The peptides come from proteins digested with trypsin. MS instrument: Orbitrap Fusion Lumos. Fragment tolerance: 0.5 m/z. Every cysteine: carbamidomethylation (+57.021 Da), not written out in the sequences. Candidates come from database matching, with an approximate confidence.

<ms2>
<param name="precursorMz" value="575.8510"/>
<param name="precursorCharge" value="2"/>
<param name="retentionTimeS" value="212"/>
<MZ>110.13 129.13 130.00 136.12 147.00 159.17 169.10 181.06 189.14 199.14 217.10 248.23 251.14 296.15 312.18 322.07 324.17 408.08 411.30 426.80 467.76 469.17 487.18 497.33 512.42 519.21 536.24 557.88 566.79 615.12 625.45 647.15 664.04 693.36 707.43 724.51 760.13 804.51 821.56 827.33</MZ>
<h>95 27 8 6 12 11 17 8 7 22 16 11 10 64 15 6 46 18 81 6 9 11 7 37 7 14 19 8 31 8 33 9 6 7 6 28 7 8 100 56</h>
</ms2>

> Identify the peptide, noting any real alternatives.
ESLPVKPRPK [0.99]

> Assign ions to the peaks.
y7 at 821.56; y7^2 at 411.30; y4 at 497.33; y5 at 625.45; parent-H2O^2 at 566.79; y6 at 724.51; y1-H2O at 129.13; b2-H2O at 199.14; b2 at 217.10; b3-H2O at 312.18; y1 at 147.00; y8^2 at 467.76; y7-NH3 at 804.51; a2 at 189.14; y6-NH3 at 707.43

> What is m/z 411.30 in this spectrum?
Peak at m/z 411.30, assigned y7^2: the last 7 residues (PVKPRPK), charge 2+.

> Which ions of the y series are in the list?
y1, y4, y5, y6, y7 and y8.